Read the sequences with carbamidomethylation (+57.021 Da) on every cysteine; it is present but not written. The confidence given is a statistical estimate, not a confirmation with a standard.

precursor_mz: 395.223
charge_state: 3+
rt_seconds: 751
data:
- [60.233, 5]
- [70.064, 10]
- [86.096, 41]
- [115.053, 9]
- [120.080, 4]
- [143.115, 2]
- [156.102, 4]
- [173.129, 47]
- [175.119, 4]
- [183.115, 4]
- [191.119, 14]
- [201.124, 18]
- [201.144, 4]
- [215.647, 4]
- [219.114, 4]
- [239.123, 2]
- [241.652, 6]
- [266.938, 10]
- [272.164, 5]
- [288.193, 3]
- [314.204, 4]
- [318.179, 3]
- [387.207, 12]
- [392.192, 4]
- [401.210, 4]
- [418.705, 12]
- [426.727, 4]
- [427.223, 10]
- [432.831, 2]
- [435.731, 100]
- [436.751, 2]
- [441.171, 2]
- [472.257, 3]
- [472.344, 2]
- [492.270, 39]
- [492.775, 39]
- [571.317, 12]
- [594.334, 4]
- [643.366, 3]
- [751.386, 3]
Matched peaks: immonium P (70.064) | immonium L/I (86.096) | a2 (173.129) | y1 (175.119) | b2-H2O (183.115) | b2 (201.124) | y3²⁺ (215.647) | b3 (314.204) | y6²⁺ (387.207) | y7-H2O²⁺ (426.727) | y7-NH3²⁺ (427.223) | y7²⁺ (435.731) | int PNND (441.171) | y8²⁺ (492.270) | y8²⁺ iso1 (492.775)
Likeliest peptide: SLIPNNDVRR
Probability correct: 98%
Other possibilities: nothing close
Bonds covered: 5 of 9 | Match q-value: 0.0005

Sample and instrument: The sample material stems from Equus caballus. Sample details: material: spermatozoa; method: reversed-phase UHPLC, positive ESI, Q-TOF, auto MS/MS, label-free. The protease here was trypsin. Fragmentation mode: CID.